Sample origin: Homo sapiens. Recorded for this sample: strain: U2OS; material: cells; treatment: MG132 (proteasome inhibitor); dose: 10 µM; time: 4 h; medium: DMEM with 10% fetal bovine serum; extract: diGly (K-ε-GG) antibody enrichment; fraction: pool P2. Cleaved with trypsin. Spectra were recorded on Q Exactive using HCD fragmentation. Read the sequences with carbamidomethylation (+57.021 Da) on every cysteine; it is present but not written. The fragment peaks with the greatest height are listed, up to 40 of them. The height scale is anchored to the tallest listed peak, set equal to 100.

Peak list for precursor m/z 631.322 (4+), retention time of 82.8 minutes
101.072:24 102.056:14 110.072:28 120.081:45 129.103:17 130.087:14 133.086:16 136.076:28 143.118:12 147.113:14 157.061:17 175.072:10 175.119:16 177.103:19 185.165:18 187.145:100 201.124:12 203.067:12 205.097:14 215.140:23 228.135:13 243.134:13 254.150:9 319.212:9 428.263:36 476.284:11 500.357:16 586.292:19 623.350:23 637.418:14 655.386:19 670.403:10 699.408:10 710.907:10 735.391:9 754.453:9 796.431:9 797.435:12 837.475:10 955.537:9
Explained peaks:
101.072  imm. Q
102.056  imm. E
136.076  imm. Y
175.119  y1
185.165  a2
428.263  y4
670.403  y5
955.537  y8
Matches:
1. LVQTTYECLM(+15.99)QAIDAVK(+114.04)PGVR | 0.60